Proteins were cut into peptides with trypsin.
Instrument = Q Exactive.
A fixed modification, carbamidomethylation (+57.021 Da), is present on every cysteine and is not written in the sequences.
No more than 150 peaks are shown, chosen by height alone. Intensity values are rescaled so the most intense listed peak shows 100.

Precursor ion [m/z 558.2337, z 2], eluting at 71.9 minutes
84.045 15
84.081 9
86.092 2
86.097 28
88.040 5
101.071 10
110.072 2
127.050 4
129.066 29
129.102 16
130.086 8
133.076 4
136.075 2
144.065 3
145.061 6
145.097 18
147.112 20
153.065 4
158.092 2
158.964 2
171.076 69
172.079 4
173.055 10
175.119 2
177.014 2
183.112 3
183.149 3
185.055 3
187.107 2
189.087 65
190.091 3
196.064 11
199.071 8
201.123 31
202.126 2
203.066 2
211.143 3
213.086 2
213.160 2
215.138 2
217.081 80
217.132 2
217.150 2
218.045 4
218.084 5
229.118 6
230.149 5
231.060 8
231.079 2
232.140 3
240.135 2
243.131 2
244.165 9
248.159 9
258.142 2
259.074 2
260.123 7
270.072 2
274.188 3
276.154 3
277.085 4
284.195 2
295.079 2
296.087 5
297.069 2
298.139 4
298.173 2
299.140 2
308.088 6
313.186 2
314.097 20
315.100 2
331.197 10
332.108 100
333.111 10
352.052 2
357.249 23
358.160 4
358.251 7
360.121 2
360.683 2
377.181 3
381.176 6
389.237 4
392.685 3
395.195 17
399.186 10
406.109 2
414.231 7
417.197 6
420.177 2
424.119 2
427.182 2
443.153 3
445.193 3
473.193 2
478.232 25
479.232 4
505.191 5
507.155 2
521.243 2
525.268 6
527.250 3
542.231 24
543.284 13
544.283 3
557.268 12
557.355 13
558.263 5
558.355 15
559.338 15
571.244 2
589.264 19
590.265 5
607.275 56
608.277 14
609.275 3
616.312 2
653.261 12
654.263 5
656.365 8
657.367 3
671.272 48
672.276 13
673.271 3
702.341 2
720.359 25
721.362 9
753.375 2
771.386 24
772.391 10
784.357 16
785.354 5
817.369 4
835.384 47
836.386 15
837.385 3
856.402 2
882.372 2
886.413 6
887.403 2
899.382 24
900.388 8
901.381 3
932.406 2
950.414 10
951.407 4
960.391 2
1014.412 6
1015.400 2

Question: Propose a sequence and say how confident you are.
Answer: TDDIEM(+15.99)M(+15.99)TK (prob. 0.99)

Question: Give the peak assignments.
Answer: 147.112 (y1), 248.159 (y2), 395.195 (y3), 542.231 (y4), 671.272 (y5), 784.357 (y6), 392.685 (y6²⁺), 899.382 (y7), 1014.412 (y8), 217.081 (b2), 332.108 (b3), 445.193 (b4), 129.102 (y1-H2O), 130.086 (y1-NH3), 230.149 (y2-H2O), 331.197 (y3-CH4SO), 377.181 (y3-H2O), 478.232 (y4-CH4SO), 607.275 (y5-CH4SO), 653.261 (y5-H2O), 720.359 (y6-CH4SO), 360.683 (y6-CH4SO²⁺), 835.384 (y7-CH4SO), 950.414 (y8-CH4SO), 199.071 (b2-H2O), 314.097 (b3-H2O), 427.182 (b4-H2O), 189.087 (a2), 417.197 (a4), 201.123 (internal-DI-CO), 203.066 (internal-DD-CO), 215.138 (internal-IE-CO), 229.118 (internal-DI), 231.060 (internal-DD), 243.131 (internal-IE), 259.074 (internal-EM(+15.99)-H2O), 277.085 (internal-EM(+15.99)), 295.079 (internal-M(+15.99)M(+15.99)), 358.160 (internal-DIE), 406.109 (internal-EM(+15.99)M(+15.99)-H2O), 424.119 (internal-EM(+15.99)M(+15.99)), 84.045 (Imm-E-H2O), 84.081 (Imm-K-NH3), 86.097 (Imm-L/I), 88.040 (Imm-D), 190.091 (a2 M+1), 202.126 (internal-DI-CO M+1), 315.100 (b3-H2O M+1), 333.111 (b3 M+1), 479.232 (y4-CH4SO M+1), 608.277 (y5-CH4SO M+1), 609.275 (y5-CH4SO M+2), 654.263 (y5-H2O M+1), 672.276 (y5 M+1), 721.362 (y6-CH4SO M+1), 785.354 (y6 M+1), 836.386 (y7-CH4SO M+1), 837.385 (y7-CH4SO M+2), 900.388 (y7 M+1)

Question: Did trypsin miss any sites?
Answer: No missed cleavages.

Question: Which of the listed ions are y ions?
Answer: y1, y2, y3, y4, y5, y6, y7 and y8.